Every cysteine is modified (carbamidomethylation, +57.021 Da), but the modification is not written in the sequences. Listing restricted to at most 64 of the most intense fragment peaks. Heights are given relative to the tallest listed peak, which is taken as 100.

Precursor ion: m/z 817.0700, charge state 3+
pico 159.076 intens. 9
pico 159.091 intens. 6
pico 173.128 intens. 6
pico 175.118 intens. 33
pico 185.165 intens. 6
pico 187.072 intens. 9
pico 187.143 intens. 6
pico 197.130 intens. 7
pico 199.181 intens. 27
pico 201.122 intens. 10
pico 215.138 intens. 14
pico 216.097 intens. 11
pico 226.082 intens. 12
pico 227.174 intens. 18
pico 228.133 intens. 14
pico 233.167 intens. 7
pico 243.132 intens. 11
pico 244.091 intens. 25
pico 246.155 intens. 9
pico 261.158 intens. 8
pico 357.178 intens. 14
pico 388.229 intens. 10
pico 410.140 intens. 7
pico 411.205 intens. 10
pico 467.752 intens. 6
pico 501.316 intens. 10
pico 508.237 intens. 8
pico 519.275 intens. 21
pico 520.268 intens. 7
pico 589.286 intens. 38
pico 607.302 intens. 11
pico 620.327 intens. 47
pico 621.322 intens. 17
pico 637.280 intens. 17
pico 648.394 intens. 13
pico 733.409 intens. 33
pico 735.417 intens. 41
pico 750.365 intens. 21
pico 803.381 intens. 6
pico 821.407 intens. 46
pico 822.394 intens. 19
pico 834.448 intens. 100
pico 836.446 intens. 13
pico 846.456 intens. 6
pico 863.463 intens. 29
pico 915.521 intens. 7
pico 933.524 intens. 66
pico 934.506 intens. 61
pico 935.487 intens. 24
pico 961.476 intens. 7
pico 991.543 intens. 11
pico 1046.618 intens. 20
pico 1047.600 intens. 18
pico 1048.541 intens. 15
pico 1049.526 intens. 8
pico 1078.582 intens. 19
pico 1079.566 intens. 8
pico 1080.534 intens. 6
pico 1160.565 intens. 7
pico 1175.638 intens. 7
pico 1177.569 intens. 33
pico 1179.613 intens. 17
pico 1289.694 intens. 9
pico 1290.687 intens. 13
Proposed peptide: DAMGFLLM[+15.9949]FDLTSQQSFLNVR (uncertain, 60%) / DAM[+15.9949]GFLLMFDLTSQQSFLNVR (uncertain, 40%)
Too few site-determining ions to place the modification firmly.
Protein: Ras-related protein Rab-27B (RAB27B, O00194)
Fragment matches (top candidate): [(175.118, "y1+"), (388.229, "y3+"), (501.316, "y4+"), (648.394, "y5+"), (735.417, "y6+"), (863.463, "y7+"), (991.543, "y8+"), (1078.582, "y9+"), (1179.613, "y10+"), (187.072, "b2+"), (846.456, "y7-NH3+"), (159.076, "a2+")]

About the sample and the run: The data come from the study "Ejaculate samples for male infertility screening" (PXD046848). The sample originates from Homo sapiens. Sample details: material: seminal plasma; clinical group: healthy normozoospermic fertile. Digestion: trypsin. Recorded on Q Exactive HF.